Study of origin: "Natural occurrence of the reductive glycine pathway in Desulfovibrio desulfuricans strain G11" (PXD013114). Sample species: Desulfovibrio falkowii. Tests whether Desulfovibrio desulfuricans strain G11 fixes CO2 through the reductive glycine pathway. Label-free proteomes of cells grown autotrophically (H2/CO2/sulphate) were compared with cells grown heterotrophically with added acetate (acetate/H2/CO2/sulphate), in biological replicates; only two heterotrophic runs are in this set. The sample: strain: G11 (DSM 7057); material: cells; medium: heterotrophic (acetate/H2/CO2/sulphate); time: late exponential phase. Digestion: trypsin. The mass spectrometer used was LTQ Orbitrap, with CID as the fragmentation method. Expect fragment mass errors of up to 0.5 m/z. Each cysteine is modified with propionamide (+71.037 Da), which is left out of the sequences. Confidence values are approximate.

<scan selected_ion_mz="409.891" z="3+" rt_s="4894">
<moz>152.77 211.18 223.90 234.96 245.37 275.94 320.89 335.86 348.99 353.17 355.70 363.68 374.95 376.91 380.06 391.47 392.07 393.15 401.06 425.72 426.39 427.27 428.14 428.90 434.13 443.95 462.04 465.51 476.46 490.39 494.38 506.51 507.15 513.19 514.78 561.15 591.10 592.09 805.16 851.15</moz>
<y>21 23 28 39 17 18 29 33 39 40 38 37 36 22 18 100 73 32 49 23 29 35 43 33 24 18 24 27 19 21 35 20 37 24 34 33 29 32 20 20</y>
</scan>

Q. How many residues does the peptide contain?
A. Peptide length = 10 residues.

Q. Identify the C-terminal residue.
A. That is arginine (R).

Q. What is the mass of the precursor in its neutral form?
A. Result 1226.651 Da; calc: (m/z − 1.00728) × 3.

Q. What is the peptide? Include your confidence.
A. AKYPMFLTTR 0.95

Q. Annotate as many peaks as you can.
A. y2 = 275.94 | b7 2+ = 426.39 | y4 = 490.39 | y8 2+ = 514.78 | b5 = 591.10

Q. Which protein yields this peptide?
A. Ketol-acid reductoisomerase (NADP(+)) (ilvC, A0ABQ0E4Z3), residues 296 to 305.